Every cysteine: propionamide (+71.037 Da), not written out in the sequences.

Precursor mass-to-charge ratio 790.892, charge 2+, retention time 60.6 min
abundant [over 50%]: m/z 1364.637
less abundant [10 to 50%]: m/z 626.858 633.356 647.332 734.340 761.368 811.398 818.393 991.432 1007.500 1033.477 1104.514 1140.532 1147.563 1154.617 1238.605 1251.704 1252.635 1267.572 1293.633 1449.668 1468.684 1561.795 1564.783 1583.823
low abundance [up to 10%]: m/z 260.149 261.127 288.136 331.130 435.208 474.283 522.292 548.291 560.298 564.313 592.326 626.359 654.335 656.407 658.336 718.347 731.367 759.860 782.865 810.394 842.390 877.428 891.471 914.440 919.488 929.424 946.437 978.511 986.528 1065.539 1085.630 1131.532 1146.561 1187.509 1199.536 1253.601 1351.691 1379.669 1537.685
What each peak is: 1033.477 = y9, 1293.633 = y11, 734.340 = y12 2+, 1449.668 = y12-H2O, 647.332 = y11 2+, 818.393 = y7, 929.424 = y8-NH3, 946.437 = y8, 560.298 = y5, 435.208 = b3, 1146.561 = y10, 288.136 = b2, 548.291 = b4
Peptide candidates:
* ICFLSQEENELGK [secure, 99%]
Modified residues: only the fixed ones
Calculated monoisotopic mass: 1579.7552 Da
Matched intensity: 21%
Bonds covered: 7 of 12
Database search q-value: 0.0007
Species: Homo sapiens
Order not shown by the fragments: N9-K13

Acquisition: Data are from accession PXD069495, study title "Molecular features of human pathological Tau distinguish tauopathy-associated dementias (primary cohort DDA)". Sample from Homo sapiens. Experimental condition: material: cerebral cortex; clinical group: chronic traumatic encephalopathy; extract: sarkosyl-insoluble fraction. The peptides result from digestion with trypsin. The measurements were made on timsTOF Pro.